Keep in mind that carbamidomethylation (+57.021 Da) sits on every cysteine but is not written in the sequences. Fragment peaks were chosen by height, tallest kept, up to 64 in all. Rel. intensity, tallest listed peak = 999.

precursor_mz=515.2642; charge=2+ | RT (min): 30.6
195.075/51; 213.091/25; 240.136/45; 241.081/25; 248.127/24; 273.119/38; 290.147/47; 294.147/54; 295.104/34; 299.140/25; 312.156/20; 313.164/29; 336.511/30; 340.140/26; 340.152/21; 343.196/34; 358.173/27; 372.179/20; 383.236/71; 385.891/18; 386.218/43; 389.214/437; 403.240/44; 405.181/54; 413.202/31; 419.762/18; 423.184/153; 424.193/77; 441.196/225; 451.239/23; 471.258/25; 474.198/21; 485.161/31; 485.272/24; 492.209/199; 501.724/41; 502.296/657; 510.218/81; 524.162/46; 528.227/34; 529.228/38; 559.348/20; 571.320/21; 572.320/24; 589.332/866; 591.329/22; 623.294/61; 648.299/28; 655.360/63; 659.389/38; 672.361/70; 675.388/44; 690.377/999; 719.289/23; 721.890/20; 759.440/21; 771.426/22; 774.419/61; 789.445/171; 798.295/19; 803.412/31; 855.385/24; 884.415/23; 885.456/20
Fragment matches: 213.091 is a2+, 241.081 is b2+, 273.119 is y2-NH3+, 290.147 is y2+, 312.156 is a3+, 340.152 is b3+, 386.218 is y7-H2O++, 389.214 is y3+, 413.202 is a4+, 423.184 is b4-H2O+, 441.196 is b4+, 451.239 is y8-NH3++, 485.272 is y4-NH3+, 502.296 is y4+, 510.218 is b5-H2O+, 528.227 is b5+, 571.320 is y5-H2O+, 589.332 is y5+, 623.294 is b6-H2O+, 672.361 is y6-H2O+, 690.377 is y6+, 771.426 is y7-H2O+, 789.445 is y7+
Proposed sequence: [-17.0265]-QEVTSIVDR
ID confidence: almost certain
Modifications: cyclisation to pyroglutamate on the N-terminus | Calculated mass: 1028.5138 Da | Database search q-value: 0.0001 | From protein: TonB-dependent receptor (CCNA_00858, A0A0H3C6P3) | Measured neutral mass: 1028.514 Da

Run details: Species of origin: Caulobacter vibrioides NA1000. Recorded for this sample: strain: NA1000; medium: PYE. The protein sample was treated with trypsin for digestion. The mass spectrometer was timsTOF Pro.